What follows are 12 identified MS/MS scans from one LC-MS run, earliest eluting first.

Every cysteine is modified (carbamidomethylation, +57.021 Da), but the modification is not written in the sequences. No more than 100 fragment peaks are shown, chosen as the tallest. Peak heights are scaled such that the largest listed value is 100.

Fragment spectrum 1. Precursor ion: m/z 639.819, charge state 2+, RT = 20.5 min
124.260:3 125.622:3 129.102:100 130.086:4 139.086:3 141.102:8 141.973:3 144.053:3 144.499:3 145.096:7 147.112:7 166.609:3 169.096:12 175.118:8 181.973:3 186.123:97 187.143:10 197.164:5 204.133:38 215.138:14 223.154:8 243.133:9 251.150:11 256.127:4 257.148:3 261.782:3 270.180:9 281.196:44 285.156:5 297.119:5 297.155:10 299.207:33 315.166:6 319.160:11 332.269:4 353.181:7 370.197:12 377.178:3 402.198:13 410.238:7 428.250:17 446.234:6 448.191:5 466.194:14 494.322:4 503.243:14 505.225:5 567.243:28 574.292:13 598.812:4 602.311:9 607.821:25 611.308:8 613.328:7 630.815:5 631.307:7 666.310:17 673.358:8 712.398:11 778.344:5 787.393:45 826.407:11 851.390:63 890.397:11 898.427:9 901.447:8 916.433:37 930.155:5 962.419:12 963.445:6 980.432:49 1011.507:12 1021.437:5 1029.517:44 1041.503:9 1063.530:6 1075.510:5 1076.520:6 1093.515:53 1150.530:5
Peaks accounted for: 147.112 [y1+] | 204.133 [y2+] | 319.160 [y3+] | 466.194 [y4+] | 567.243 [y5+] | 666.310 [y6+] | 851.390 [y8+] | 980.432 [y9+] | 1093.515 [y10+] | 611.308 [y11++] | 186.123 [b2+] | 299.207 [b3+] | 428.250 [b4+] | 613.328 [b6+] | 712.398 [b7+] | 1075.510 [b10+] | 129.102 [y1-H2O+] | 130.086 [y1-NH3+] | 402.198 [y4-CH4SO+] | 503.243 [y5-CH4SO+] | 602.311 [y6-CH4SO+] | 787.393 [y8-CH4SO+] | 916.433 [y9-CH4SO+] | 962.419 [y9-H2O+] | 1029.517 [y10-CH4SO+] | 169.096 [b2-NH3+] | 281.196 [b3-H2O+] | 410.238 [b4-H2O+] | 1011.507 [b10-CH4SO+] | 607.821 [parent-CH4SO++] | 630.815 [parent-H2O++] | 631.307 [parent-NH3++] | 215.138 [int LE-CO] | 243.133 [int LE] | 285.156 [int GQV] | 1076.520 [b10+ M+1]
Leading candidate: GKLEGQVTM[+15.9949]DGK
Confidence: confident

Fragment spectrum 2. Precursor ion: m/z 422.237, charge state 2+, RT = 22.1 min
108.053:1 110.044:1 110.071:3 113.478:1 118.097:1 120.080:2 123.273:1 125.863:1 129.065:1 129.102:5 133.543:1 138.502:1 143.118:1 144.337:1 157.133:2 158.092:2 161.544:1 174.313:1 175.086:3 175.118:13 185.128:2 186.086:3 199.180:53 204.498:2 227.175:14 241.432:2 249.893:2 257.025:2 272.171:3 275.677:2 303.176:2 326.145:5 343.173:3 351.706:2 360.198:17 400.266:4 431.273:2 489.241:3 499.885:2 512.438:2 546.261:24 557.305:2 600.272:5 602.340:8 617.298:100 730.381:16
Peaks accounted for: 175.118 [y1+] | 303.176 [y2+] | 360.198 [y3+] | 489.241 [y4+] | 546.261 [y5+] | 617.298 [y6+] | 730.381 [y7+] | 227.175 [b2+] | 158.092 [y1-NH3+] | 343.173 [y3-NH3+] | 600.272 [y6-NH3+] | 199.180 [a2+] | 129.065 [int AG] | 157.133 [int LA-CO] | 185.128 [int LA] | 186.086 [int GQ]
Leading candidate: LLAGEGQR
Confidence: confident

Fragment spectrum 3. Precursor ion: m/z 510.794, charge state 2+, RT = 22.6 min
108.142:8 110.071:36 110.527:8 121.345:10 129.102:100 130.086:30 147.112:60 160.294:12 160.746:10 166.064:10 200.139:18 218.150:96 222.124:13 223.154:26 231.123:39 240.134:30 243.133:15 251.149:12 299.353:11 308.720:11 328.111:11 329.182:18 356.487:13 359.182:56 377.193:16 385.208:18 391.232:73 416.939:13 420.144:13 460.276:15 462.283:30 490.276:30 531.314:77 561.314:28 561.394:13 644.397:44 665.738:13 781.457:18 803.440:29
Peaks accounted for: 147.112 [y1+] | 218.150 [y2+] | 460.276 [y4+] | 531.314 [y5+] | 644.397 [y6+] | 781.457 [y7+] | 391.232 [y7++] | 240.134 [b2+] | 377.193 [b3+] | 490.276 [b4+] | 561.314 [b5+] | 803.440 [b7+] | 129.102 [y1-H2O+] | 130.086 [y1-NH3+] | 200.139 [y2-H2O+] | 329.182 [y3-H2O+] | 222.124 [b2-H2O+] | 359.182 [b3-H2O+] | 462.283 [a4+] | 223.154 [int HI-CO] | 243.133 [int LE] | 251.149 [int HI] | 385.208 [int ALEA] | 110.071 [Imm-H]
Leading candidate: [-17.0265]-QKHIALEAK
Confidence: confident

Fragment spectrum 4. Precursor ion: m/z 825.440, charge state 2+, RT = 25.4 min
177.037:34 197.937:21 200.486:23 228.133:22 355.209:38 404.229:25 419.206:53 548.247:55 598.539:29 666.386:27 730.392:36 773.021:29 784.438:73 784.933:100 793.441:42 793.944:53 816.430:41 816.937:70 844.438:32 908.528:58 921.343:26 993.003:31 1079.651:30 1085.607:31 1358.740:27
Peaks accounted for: 419.206 [y3+] | 730.392 [y6+] | 844.438 [y7+] | 1085.607 [y9+] | 228.133 [b2+] | 355.209 [y3-CH4SO+] | 908.528 [y8-CH4SO+] | 548.247 [b5-NH3+] | 793.441 [parent-CH4SO++] | 816.430 [parent-H2O++] | 816.937 [parent-NH3++] | 793.944 [parent-CH4SO++ M+1]
Leading candidate: QVAHEIKNPLTPM[+15.9949]R
Confidence: fairly confident

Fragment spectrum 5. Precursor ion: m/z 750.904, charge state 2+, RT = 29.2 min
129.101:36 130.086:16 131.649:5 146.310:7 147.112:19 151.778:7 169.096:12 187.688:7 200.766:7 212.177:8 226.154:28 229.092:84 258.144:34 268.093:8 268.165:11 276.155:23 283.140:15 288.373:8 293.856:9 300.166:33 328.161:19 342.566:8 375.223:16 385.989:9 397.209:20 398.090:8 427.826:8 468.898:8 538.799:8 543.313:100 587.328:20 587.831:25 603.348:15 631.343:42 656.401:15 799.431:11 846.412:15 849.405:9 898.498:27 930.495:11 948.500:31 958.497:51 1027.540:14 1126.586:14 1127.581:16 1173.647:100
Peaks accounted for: 147.112 [y1+] | 276.155 [y2+] | 375.223 [y3+] | 543.313 [y5+] | 656.401 [y6+] | 948.500 [y8+] | 538.799 [y9++] | 1173.647 [y10+] | 587.328 [y10++] | 229.092 [b3+] | 328.161 [b4+] | 958.497 [b9+] | 1126.586 [b11+] | 129.101 [y1-H2O+] | 130.086 [y1-NH3+] | 258.144 [y2-H2O+] | 930.495 [y8-H2O+] | 300.166 [a4+] | 169.096 [int PA] | 226.154 [int PK] | 268.165 [int PAV] | 397.209 [int PAVE] | 631.343 [int PKEYI] | 587.831 [y10++ M+1] | 1127.581 [b11+ M+1]
Leading candidate: GGNVPKEYIPAVEK
Confidence: confident

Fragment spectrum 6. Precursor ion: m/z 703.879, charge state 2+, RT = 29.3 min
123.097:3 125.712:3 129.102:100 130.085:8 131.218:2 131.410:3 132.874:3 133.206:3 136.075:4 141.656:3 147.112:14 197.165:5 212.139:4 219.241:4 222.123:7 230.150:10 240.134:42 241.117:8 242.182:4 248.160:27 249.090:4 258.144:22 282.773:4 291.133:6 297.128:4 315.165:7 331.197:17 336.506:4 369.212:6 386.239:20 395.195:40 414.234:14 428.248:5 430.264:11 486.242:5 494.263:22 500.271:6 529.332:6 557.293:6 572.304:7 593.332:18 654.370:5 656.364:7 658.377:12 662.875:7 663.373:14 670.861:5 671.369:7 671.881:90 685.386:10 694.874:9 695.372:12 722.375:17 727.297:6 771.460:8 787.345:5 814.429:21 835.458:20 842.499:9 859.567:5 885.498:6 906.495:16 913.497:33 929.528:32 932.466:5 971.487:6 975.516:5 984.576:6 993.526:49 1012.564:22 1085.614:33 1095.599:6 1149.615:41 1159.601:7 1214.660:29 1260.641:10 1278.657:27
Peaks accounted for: 147.112 [y1+] | 248.160 [y2+] | 395.195 [y3+] | 494.263 [y4+] | 593.332 [y5+] | 722.375 [y6+] | 835.458 [y7+] | 906.495 [y8+] | 993.526 [y9+] | 1149.615 [y11+] | 1278.657 [y12+] | 258.144 [b2+] | 315.165 [b3+] | 414.234 [b4+] | 572.304 [b6+] | 685.386 [b7+] | 814.429 [b8+] | 913.497 [b9+] | 1012.564 [b10+] | 1159.601 [b11+] | 1260.641 [b12+] | 129.102 [y1-H2O+] | 130.085 [y1-NH3+] | 331.197 [y3-CH4SO+] | 430.264 [y4-CH4SO+] | 529.332 [y5-CH4SO+] | 658.377 [y6-CH4SO+] | 771.460 [y7-CH4SO+] | 842.499 [y8-CH4SO+] | 929.528 [y9-CH4SO+] | 975.516 [y9-H2O+] | 1085.614 [y11-CH4SO+] | 1214.660 [y12-CH4SO+] | 240.134 [b2-H2O+] | 241.117 [b2-NH3+] | 1095.599 [b11-CH4SO+] | 230.150 [a2+] | 386.239 [a4+] | 885.498 [a9+] | 984.576 [a10+] | 671.881 [parent-CH4SO++] | 694.874 [parent-H2O++] | 695.372 [parent-NH3++] | 249.090 [int M[+15.9949]T]
Leading candidate: KEGVSALEVVM[+15.9949]TK
Confidence: confident

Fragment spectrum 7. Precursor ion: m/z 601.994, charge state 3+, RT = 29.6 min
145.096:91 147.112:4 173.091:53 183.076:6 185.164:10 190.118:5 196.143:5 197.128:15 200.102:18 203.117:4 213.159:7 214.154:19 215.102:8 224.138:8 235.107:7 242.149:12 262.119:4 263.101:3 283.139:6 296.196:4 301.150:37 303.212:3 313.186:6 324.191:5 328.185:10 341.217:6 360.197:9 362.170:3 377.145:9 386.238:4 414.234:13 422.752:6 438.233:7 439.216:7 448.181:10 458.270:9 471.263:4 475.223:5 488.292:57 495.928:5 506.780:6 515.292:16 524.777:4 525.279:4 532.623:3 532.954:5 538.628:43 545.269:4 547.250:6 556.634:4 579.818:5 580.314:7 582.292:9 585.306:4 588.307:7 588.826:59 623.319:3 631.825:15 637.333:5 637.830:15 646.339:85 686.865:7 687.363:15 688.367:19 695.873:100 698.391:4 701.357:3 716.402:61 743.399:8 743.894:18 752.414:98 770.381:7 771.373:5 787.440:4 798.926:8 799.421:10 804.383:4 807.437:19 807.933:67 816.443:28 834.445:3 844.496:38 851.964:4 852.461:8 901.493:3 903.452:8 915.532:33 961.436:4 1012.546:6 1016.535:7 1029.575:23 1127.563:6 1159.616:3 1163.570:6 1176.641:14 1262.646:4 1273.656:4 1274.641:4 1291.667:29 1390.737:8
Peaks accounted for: 147.112 [y1+] | 303.212 [y2+] | 488.292 [y4+] | 716.402 [y6+] | 844.496 [y7+] | 422.752 [y7++] | 915.532 [y8+] | 458.270 [y8++] | 1029.575 [y9+] | 515.292 [y9++] | 1176.641 [y10+] | 588.826 [y10++] | 1291.667 [y11+] | 646.339 [y11++] | 1390.737 [y12+] | 695.873 [y12++] | 752.414 [y13++] | 816.443 [y14++] | 851.964 [y15++] | 173.091 [b2+] | 301.150 [b3+] | 414.234 [b4+] | 471.263 [y4-NH3+] | 585.306 [y5-H2O+] | 698.391 [y6-H2O+] | 1012.546 [y9-NH3+] | 506.780 [y9-NH3++] | 1159.616 [y10-NH3+] | 579.818 [y10-H2O++] | 580.314 [y10-NH3++] | 1273.656 [y11-H2O+] | 1274.641 [y11-NH3+] | 637.333 [y11-H2O++] | 637.830 [y11-NH3++] | 686.865 [y12-H2O++] | 743.894 [y13-NH3++] | 807.437 [y14-H2O++] | 807.933 [y14-NH3++] | 283.139 [b3-H2O+] | 145.096 [a2+] | 386.238 [a4+] | 185.164 [int LV-CO] | 200.102 [int AQ] | 213.159 [int LV] | 214.154 [int QL-CO] | 215.102 [int VD] | 235.107 [int DF-CO] | 242.149 [int QL] | 262.119 [int FN] | 263.101 [int DF] | 313.186 [int AQL] | 328.185 [int LVD] | 341.217 [int QLV] | 362.170 [int VDF] | 377.145 [int DFN] | 448.181 [int DFNA] | 852.461 [y15++ M+1]
Leading candidate: TAQLVDFNAKLDGQRK
Confidence: confident

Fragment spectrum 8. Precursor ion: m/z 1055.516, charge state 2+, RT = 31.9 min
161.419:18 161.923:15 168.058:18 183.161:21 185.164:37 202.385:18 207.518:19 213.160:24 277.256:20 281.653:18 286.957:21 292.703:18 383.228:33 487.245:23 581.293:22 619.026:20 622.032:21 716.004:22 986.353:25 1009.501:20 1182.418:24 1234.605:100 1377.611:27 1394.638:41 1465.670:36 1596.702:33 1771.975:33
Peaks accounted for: 581.293 [y5+] | 1009.501 [y9+] | 1234.605 [y11+] | 1394.638 [y12+] | 1465.670 [y13+] | 1596.702 [y14+] | 213.160 [b2+] | 1377.611 [y12-NH3+] | 383.228 [b4-H2O+] | 185.164 [a2+]
Leading candidate: VISTLMACPQGNKEGEFTK
Confidence: fairly confident

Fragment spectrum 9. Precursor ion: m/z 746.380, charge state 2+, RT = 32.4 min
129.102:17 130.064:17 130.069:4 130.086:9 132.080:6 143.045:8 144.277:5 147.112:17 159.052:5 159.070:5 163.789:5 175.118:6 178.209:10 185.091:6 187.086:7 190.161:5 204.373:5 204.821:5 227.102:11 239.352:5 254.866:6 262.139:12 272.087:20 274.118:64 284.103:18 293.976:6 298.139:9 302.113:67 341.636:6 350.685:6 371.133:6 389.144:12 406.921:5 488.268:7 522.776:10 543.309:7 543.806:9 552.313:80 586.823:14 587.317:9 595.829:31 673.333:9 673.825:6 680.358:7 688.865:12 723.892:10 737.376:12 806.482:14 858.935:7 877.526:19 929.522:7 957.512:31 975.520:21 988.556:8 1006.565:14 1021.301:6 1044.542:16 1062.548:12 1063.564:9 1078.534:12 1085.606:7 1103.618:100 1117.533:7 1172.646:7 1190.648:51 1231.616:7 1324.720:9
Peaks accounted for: 147.112 [y1+] | 262.139 [y2+] | 806.482 [y6+] | 877.526 [y7+] | 1006.565 [y8+] | 1103.618 [y9+] | 552.313 [y9++] | 1190.648 [y10+] | 595.829 [y10++] | 688.865 [y11++] | 302.113 [b2+] | 389.144 [b3+] | 1117.533 [b9+] | 673.333 [b11++] | 129.102 [y1-H2O+] | 130.086 [y1-NH3+] | 988.556 [y8-H2O+] | 1085.606 [y9-H2O+] | 543.309 [y9-H2O++] | 543.806 [y9-NH3++] | 1172.646 [y10-H2O+] | 586.823 [y10-H2O++] | 587.317 [y10-NH3++] | 680.358 [y11-NH3++] | 284.103 [b2-H2O+] | 371.133 [b3-H2O+] | 274.118 [a2+] | 737.376 [parent-H2O++] | 185.091 [int SP] | 227.102 [int PE] | 298.139 [int PEA]
Leading candidate: DWSPEAFRKLDK
Confidence: confident

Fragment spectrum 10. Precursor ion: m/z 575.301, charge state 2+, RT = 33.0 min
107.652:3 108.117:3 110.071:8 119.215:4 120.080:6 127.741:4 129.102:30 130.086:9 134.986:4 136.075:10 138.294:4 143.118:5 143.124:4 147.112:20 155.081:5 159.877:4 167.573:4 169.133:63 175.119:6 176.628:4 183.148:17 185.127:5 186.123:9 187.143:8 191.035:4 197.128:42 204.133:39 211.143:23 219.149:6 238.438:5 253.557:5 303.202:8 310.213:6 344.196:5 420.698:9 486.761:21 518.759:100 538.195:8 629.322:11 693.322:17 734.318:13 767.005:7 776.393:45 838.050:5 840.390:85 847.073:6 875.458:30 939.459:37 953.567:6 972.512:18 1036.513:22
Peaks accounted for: 147.112 [y1+] | 204.133 [y2+] | 303.202 [y3+] | 693.322 [y6+] | 840.390 [y7+] | 420.698 [y7++] | 939.459 [y8+] | 1036.513 [y9+] | 518.759 [y9++] | 211.143 [b2+] | 310.213 [b3+] | 129.102 [y1-H2O+] | 130.086 [y1-NH3+] | 186.123 [y2-H2O+] | 629.322 [y6-CH4SO+] | 776.393 [y7-CH4SO+] | 875.458 [y8-CH4SO+] | 972.512 [y9-CH4SO+] | 486.761 [y9-CH4SO++] | 183.148 [a2+] | 169.133 [int PV-CO] | 197.128 [int PV] | 344.196 [int PVF] | 538.195 [int FM[+15.9949]NE] | 734.318 [int PVFM[+15.9949]NE] | 120.080 [Imm-F]
Leading candidate: IPVFM[+15.9949]NEVGK
Confidence: confident

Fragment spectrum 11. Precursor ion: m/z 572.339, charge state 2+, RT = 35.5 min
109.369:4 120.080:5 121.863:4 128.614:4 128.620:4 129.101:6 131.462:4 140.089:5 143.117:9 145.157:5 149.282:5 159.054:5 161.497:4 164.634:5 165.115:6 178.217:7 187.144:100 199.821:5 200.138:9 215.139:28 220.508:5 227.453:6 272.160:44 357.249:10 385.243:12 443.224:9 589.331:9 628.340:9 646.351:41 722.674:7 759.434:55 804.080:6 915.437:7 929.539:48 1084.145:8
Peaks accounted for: 589.331 [y6+] | 646.351 [y7+] | 759.434 [y8+] | 929.539 [y10+] | 215.139 [b2+] | 272.160 [b3+] | 385.243 [b4+] | 129.101 [y1-H2O+] | 628.340 [y7-H2O+] | 187.144 [a2+] | 357.249 [a4+]
Leading candidate: TIGIIGTGNIGK
Confidence: fairly confident

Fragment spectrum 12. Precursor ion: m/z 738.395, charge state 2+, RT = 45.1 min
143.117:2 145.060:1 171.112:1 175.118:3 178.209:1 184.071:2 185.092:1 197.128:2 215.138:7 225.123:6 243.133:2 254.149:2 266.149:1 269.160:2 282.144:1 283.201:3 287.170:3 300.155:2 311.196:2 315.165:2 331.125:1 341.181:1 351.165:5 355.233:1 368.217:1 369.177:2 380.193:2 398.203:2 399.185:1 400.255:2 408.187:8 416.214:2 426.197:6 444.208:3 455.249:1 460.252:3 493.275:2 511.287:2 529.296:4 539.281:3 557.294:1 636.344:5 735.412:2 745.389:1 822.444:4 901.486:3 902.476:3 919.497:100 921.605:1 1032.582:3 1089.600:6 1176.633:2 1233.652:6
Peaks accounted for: 175.118 [y1+] | 636.344 [y5+] | 735.412 [y6+] | 822.444 [y7+] | 919.497 [y8+] | 460.252 [y8++] | 1032.582 [y9+] | 1089.600 [y10+] | 1176.633 [y11+] | 1233.652 [y12+] | 243.133 [b2+] | 300.155 [b3+] | 444.208 [b5+] | 557.294 [b6+] | 901.486 [y8-H2O+] | 902.476 [y8-NH3+] | 225.123 [b2-H2O+] | 282.144 [b3-H2O+] | 369.177 [b4-H2O+] | 426.197 [b5-H2O+] | 539.281 [b6-H2O+] | 215.138 [a2+] | 416.214 [a5+] | 529.296 [a6+] | 143.117 [int LG-CO] | 145.060 [int GS] | 171.112 [int LG] | 185.092 [int PS] | 315.165 [int LGSG]
Leading candidate: ELGSGIPSVSFNLR
Confidence: confident

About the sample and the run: Material from Flavobacterium johnsoniae UW101 was analysed. The sample: strain: UW101; extract: SDS-PAGE gel bands, trypsin digest. The sample was digested using trypsin. Analysis was carried out on Orbitrap Fusion Lumos.